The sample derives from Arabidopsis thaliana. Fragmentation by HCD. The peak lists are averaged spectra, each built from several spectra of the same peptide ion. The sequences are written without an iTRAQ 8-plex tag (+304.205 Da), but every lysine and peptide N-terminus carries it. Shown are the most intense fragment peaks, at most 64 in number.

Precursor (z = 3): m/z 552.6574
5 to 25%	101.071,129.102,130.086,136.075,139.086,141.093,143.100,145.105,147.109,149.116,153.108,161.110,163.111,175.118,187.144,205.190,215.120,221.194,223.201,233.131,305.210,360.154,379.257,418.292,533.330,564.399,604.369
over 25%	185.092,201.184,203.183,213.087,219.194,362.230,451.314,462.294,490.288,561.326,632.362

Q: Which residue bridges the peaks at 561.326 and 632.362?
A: A residue mass of 71.037, that of alanine (A), matches the observed gap of 71.036.

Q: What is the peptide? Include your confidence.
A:
1. GQAAPDFTLK: very high

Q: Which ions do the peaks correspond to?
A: b2 490.288, b3 561.326, y1 451.314, b1 362.230, b4 632.362, a2 462.294, a3 533.330, y2 564.399, tag ion 305.210, a4 604.369, int(PDF) 360.154, immonium Q 101.071

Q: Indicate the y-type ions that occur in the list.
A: y1 and y2.

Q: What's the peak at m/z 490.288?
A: The ion at m/z 490.288 is b2, corresponding to the first 2 residues (GQ), charge 1+.

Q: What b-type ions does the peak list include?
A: b1, b2, b3 and b4.

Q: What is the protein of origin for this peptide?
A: Peroxiredoxin Q, chloroplastic (PRXQ, Q9LU86), residues 72 to 81.